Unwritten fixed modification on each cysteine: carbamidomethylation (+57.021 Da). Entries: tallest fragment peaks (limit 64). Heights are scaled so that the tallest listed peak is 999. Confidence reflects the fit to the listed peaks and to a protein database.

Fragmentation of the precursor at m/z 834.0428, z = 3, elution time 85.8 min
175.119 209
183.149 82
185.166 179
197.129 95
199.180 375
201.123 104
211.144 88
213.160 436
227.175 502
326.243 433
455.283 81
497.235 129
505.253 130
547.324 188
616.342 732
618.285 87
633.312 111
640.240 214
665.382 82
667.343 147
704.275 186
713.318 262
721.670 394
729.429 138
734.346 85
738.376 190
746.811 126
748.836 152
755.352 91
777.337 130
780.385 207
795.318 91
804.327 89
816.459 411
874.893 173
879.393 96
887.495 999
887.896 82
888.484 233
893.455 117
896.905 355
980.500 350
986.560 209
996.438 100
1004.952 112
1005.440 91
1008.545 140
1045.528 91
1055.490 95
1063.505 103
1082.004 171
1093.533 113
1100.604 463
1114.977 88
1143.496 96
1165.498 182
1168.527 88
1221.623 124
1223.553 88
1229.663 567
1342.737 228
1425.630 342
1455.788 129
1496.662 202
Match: AVTGYTDPYTGDQISLFQAMQR and a calcium ion in place of two protons (+37.947 Da), position not fixed by the fragments
Certainty: very likely
Protein: Epiplakin (Eppk1, Q8R0W0)
Observed mass: 2499.107 Da
Ions assigned:
- 175.119: y1
- 505.253: y4
- 633.312: y5
- 777.337: y20+++
- 780.385: y6
- 887.896: y15-H2O++
- 893.455: y7
- 896.905: y15++
- 980.500: y8
- 996.438: y17-NH3++
- 1004.952: y17++
- 1114.977: y19++
- 1165.498: y20++
- 1221.623: y10

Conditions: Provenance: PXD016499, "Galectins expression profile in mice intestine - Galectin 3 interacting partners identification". Taxonomy: Mus musculus. Conditions of this sample: strain: C57BL/6; material: jejunum enterocytes. Proteolysis: trypsin. Tandem mass spectra were obtained by HCD.